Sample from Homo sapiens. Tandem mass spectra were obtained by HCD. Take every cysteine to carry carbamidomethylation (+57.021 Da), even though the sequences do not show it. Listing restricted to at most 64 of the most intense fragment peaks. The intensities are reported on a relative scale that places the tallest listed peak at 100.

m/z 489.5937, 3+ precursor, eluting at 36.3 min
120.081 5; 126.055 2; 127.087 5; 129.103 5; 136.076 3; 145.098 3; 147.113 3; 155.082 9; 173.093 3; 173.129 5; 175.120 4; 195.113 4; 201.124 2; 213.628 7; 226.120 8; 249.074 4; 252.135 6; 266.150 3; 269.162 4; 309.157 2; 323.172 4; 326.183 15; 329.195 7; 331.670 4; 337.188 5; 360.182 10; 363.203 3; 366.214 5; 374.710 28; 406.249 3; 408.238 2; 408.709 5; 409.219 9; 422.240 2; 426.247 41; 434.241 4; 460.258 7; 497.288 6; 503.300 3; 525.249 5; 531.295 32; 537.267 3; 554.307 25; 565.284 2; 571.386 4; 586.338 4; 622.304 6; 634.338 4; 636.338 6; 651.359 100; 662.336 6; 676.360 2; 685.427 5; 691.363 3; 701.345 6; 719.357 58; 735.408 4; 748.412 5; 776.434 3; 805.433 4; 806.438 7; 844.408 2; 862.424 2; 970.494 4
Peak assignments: 127.087 (internal-GP-CO), 155.082 (internal-GP), 175.120 (y1), 195.113 (b2), 213.628 (y4 2+), 226.120 (internal-PGA), 252.135 (internal-GPP), 266.150 (internal-PPA), 309.157 (internal-GPPG), 323.172 (internal-PPGA), 326.183 (y7 2+), 329.195 (y3), 337.188 (internal-PPAA), 363.203 (internal-PPPA), 374.710 (y8 2+), 408.238 (y4-H2O), 409.219 (y4-NH3), 426.247 (y4), 434.241 (internal-PPPAA), 460.258 (b5), 497.288 (y5), 503.300 (a6), 525.249 (internal-PPAAMG), 531.295 (b6), 554.307 (y6), 565.284 (internal-PPPAAM), 634.338 (y7-NH3), 651.359 (y7), 662.336 (b7), 691.363 (a8), 701.345 (b8-H2O), 719.357 (b8), 748.412 (y8), 805.433 (y9), 970.494 (b11)
Interpretation: PPPPAAMGPPGAPPGR
Certainty: near certain, 99%
Modified residues: none | Chemical formula: C66H103N19O17S | Theoretical neutral mass: 1465.7500 Da | Mass error: +6.3 ppm | Intensity explained: 79% | Cleavages seen: 11 of 15 | Organism: Homo sapiens | Measured neutral mass: 1465.759 Da | Order taken from the database: P3-A5, P14-G15